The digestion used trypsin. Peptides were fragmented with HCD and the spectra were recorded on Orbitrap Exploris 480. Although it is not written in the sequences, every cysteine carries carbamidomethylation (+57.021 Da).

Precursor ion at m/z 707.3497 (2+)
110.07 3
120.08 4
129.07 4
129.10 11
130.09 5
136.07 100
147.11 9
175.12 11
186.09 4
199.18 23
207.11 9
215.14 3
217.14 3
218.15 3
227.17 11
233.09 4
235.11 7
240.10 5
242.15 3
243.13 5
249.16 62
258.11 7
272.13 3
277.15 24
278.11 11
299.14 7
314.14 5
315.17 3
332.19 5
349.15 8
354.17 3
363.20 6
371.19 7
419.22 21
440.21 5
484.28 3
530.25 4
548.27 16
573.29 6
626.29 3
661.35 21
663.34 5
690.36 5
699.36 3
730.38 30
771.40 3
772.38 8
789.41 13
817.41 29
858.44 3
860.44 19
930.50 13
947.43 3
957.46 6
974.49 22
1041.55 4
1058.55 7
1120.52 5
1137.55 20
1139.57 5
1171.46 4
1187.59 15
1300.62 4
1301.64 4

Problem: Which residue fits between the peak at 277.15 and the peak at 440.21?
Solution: Gap: 163.06 | Match: tyrosine (Y) | Residue mass: 163.06

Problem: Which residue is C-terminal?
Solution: Residue: lysine (K).

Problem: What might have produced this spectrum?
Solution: LYYNAQLESNAK
Confidence: very high

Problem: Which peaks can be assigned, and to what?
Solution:
  147.11 y1
  218.15 y2
  332.19 y3
  419.22 y4
  548.27 y5
  661.35 y6
  789.41 y7
  860.44 y8
  974.49 y9
  1137.55 y10
  1300.62 y11
  277.15 b2
  440.21 b3
  129.10 y1-H2O
  130.09 y1-NH3
  315.17 y3-NH3
  530.25 y5-H2O
  771.40 y7-H2O
  772.38 y7-NH3
  957.46 y9-NH3
  1120.52 y10-NH3
  249.16 a2
  186.09 int. NA
  215.14 int. LE-CO
  242.15 int. QL
  243.13 int. LE
  278.11 int. YN
  314.14 int. NAQ
  349.15 int. YNA
  371.19 int. QLE
  136.07 immonium Y

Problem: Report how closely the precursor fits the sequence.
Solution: Referenced to the computed m/z of 707.3541, the error is -6.2 ppm.

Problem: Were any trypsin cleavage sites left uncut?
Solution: No missed sites.

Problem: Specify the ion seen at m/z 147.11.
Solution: The peak at m/z 147.11 is assigned to y1, which represents the last residue (K), charge 1+.

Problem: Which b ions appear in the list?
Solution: b2 and b3.